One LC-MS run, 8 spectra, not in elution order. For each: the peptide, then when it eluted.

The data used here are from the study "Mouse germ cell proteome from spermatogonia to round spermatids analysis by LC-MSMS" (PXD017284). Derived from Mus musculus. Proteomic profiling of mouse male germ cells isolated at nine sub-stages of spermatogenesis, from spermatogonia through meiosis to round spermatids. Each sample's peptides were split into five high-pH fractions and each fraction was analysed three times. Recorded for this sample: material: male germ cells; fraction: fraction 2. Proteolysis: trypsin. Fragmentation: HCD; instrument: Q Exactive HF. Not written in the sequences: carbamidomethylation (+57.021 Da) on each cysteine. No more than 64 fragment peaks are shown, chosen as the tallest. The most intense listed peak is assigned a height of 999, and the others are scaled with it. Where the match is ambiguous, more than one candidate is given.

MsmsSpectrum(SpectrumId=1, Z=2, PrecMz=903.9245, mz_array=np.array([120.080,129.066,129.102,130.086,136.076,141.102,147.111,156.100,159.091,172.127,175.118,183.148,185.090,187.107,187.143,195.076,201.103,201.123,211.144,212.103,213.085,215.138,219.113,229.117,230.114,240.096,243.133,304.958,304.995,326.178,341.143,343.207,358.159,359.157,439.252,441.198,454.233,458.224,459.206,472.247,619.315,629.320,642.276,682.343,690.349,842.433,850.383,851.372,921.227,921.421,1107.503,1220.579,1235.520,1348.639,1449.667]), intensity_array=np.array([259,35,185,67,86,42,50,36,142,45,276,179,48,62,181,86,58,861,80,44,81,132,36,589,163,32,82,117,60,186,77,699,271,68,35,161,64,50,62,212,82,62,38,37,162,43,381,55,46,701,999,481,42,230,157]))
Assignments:
y1	175.118
y3	343.207
y4	472.247
y5	619.315
y6	690.349
y7	850.383
y8	921.421
y9	1107.503
y10	1220.579
y11	1348.639
b2	229.117
b3	358.159
b4	459.206
y3-NH3	326.178
y4-H2O	454.233
b4-H2O	441.198
b6-H2O	682.343
a2	201.123
int. TQ-H2O	212.103
int. LE-CO	215.138
int. AF	219.113
int. TQ	230.114
int. LE	243.133
int. ETQ-H2O	341.143
int. ETQ	359.157
immonium F	120.080
immonium W	159.091
Hits:
  DLETQLWACAFEPAR (almost certain, 99%)
Eluted at 82.5 min

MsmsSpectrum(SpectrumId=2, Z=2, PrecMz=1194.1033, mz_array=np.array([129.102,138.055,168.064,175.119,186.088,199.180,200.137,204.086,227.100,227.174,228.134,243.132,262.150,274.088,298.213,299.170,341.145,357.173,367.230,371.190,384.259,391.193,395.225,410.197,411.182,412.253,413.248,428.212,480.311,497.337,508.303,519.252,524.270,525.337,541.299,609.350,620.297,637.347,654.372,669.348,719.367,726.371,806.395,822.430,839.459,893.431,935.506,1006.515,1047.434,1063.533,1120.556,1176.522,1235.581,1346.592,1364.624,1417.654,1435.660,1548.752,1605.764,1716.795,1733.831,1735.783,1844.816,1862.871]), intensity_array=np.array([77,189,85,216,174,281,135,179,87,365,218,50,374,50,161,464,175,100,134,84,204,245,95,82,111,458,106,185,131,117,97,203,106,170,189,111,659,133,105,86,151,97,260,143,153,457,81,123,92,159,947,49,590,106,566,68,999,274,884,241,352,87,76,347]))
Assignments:
y1	175.119
y2	262.150
y3	391.193
y4	519.252
y5	620.297
y6	719.367
y7	806.395
y8	893.431
y9	1006.515
y10	1063.533
y11	1120.556
y12	1235.581
y13	1364.624
y14	1435.660
y15	1548.752
y16	1605.764
y17	1733.831
y18	1862.871
b2	227.174
b3	298.213
b4	412.253
b5	525.337
b6	654.372
b8	839.459
y14-H2O	1417.654
y17-NH3	1716.795
b4-NH3	395.225
b6-NH3	637.347
b8-NH3	822.430
b9-NH3	935.506
a2	199.180
a4	384.259
int. AN	186.088
int. NL-CO	200.137
int. NL	228.134
int. LE	243.132
int. LAN	299.170
int. NLE	357.173
int. LEQ	371.190
int. ANLE	428.212
Hits:
  ILANLEQGLAEDGGLSSVTQESR (almost certain, 99%)
Eluted at 74.3 min

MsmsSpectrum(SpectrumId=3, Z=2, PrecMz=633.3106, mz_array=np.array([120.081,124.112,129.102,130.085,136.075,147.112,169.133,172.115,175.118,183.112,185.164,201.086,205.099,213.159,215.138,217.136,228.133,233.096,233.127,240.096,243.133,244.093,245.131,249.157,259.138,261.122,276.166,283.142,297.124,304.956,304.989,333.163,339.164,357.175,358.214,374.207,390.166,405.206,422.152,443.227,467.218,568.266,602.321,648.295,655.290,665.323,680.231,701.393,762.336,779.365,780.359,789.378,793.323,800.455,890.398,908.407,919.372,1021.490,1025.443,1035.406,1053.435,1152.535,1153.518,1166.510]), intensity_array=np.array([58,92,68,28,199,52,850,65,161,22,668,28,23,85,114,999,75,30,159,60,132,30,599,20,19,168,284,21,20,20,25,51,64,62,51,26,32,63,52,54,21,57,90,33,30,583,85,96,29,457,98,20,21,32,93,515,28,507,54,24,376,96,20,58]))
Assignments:
y1	175.118
y2	276.166
y3	405.206
y4	568.266
y5	665.323
y5²⁺	333.163
y6	779.365
y7	908.407
y8	1021.490
y9	1152.535
b2	245.131
b3	358.214
y2-NH3	259.138
y5-NH3	648.295
y6-NH3	762.336
y7-H2O	890.398
a2	217.136
int. IE-CO	215.138
int. PY-CO	233.127
int. IE	243.133
int. EN	244.093
int. PY	261.122
int. IEN-H2O	339.164
int. IEN	357.175
int. PYE	390.166
immonium Y	136.075
Hits:
  LMIENPYETR (almost certain, 99%)
Eluted at 52.4 min

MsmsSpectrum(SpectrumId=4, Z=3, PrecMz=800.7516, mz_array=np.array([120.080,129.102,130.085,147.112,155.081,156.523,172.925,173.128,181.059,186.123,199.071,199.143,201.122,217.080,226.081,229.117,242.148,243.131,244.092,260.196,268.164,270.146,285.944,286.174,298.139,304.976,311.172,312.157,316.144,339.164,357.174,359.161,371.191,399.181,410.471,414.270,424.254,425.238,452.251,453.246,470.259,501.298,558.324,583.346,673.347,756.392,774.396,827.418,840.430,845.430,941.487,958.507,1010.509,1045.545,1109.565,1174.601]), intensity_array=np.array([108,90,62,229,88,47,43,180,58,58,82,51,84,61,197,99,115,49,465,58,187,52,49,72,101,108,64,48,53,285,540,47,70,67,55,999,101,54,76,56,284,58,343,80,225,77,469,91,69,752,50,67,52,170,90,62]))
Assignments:
y1	147.112
y2	260.196
y4	414.270
y5	501.298
y6	558.324
y7	673.347
y8	774.396
y9	845.430
y10	958.507
y11	1045.545
y12	1174.601
b2	244.092
b3	357.174
b4	470.259
b5	583.346
b7	840.430
b8	941.487
y1-H2O	129.102
y1-NH3	130.085
y5-H2O²⁺	242.148
y8-H2O	756.392
y9-H2O	827.418
b2-H2O	226.081
b3-H2O	339.164
b4-H2O	452.251
b9-H2O	1010.509
b10-H2O	1109.565
int. PG	155.081
int. SL-CO	173.128
int. ES-H2O	199.071
int. VV	199.143
int. SL	201.122
int. ES	217.080
int. VE	229.117
int. PGL	268.164
int. SVV	286.174
int. LQE	371.191
Hits:
  ENLILQETSVVESLATDGSPGLK (almost certain, 99%)
Eluted at 85.1 min

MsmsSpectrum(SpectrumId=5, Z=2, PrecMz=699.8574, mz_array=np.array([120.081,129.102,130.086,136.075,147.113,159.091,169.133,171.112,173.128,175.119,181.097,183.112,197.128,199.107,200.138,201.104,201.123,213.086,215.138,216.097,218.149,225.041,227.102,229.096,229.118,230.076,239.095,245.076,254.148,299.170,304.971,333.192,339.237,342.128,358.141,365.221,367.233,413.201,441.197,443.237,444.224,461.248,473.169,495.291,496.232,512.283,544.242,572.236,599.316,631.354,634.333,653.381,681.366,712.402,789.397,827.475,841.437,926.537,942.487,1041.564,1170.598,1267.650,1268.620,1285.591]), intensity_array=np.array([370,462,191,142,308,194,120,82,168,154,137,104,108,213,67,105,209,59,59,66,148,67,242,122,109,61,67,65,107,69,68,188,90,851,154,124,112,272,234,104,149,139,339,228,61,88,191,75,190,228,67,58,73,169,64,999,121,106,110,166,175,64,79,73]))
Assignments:
y1	147.113
y2	333.192
y3	461.248
y5	631.354
y7	827.475
y8	926.537
y9	1041.564
y10	1170.598
y11	1267.650
y11²⁺	634.333
b2	229.096
b3	358.141
b4	473.169
b5	572.236
y1-H2O	129.102
y1-NH3	130.086
y3-H2O	443.237
y3-NH3	444.224
y9-H2O²⁺	512.283
a2	201.104
a5	544.242
int. PVG	254.148
int. GLQ	299.170
int. PED	342.128
int. PVGL	367.233
int. PEDV	441.197
int. PVGLQ	495.291
int. PVGLQW	681.366
immonium W	159.091
Hits:
  MPEDVPVGLQWK (almost certain, 99%)
Eluted at 67.6 min

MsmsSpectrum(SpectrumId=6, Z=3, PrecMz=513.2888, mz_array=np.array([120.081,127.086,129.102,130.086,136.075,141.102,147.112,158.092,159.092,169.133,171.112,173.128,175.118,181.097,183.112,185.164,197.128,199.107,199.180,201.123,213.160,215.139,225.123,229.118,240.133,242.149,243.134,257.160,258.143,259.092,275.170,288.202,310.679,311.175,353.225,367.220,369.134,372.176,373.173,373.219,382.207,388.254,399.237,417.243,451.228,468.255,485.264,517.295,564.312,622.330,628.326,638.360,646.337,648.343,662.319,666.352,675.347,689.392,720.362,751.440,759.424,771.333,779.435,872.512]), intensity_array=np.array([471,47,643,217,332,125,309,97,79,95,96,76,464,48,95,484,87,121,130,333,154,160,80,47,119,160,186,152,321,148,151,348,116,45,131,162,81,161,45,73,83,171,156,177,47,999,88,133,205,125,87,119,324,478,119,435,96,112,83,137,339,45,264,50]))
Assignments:
y1	147.112
y2	275.170
y3	388.254
y4	517.295
y5	646.337
y6	759.424
y7	872.512
b3	353.225
b4	468.255
b6	666.352
b7	779.435
y1-H2O	129.102
y1-NH3	130.086
y2-H2O	257.160
y2-NH3	258.143
y5-H2O	628.326
b4-NH3	451.228
b6-H2O	648.343
a6	638.360
a7	751.440
int. LEE	372.176
Hits:
  RPVDPTLLEELQK (almost certain, 99%)
Eluted at 60.4 min

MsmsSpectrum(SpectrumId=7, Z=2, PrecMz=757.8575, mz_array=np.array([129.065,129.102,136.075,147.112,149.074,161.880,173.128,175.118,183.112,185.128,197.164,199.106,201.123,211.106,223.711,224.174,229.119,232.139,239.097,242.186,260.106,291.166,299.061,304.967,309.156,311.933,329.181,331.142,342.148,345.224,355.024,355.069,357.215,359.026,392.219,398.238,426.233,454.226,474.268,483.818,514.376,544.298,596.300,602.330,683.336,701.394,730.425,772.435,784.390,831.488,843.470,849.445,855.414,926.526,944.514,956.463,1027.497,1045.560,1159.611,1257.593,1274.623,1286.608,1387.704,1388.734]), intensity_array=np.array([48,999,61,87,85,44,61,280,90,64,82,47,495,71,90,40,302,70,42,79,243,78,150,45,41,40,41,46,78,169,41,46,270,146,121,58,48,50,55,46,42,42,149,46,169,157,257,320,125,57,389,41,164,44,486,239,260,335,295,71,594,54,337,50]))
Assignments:
y1	147.112
y3	291.166
y4	392.219
y6	596.300
y7	683.336
y8	784.390
y9	855.414
y10	956.463
y11	1027.497
y13	1286.608
b2	229.119
y1-H2O	129.102
b2-H2O	211.106
b3-H2O	342.148
a2	201.123
int. MQA	331.142
Hits:
  EVMQATATSGFTSGK (almost certain, 99%)
Eluted at 37.5 min

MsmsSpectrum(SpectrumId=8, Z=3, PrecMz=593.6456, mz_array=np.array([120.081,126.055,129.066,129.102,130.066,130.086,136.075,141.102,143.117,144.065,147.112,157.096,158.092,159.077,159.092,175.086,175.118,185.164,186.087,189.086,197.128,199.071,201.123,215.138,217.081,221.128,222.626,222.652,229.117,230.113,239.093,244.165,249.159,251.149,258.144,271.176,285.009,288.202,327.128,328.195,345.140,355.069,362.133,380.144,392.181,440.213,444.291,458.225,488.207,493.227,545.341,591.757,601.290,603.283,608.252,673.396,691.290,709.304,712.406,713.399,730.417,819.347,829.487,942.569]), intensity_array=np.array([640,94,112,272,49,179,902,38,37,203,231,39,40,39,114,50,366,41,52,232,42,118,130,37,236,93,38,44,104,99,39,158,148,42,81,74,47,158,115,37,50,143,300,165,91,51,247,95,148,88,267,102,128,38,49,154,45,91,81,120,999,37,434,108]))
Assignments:
y1	175.118
y2	288.202
y4	444.291
y4²⁺	222.652
y5	545.341
y6	673.396
y7	730.417
y8	829.487
y9	942.569
b2	217.081
b3	380.144
b4	493.227
b5	608.252
b6	709.304
y1-NH3	158.092
y2-NH3	271.176
y6-H2O²⁺	328.195
y7-H2O	712.406
b2-H2O	199.071
b3-H2O	362.133
b6-H2O	691.290
b7-H2O	819.347
a2	189.086
int. VG-CO	129.102
int. VG	157.096
int. TG	159.077
int. GQ	186.087
int. LD-CO	201.123
int. LD	229.117
int. TQ	230.113
int. TGV	258.144
int. DTQ-H2O	327.128
int. DTQ	345.140
int. YLD	392.181
int. LDTQ	458.225
immonium Y	136.075
Hits:
  DTYLDTQIVGQTGVIR (almost certain, 99%)
Eluted at 68.2 min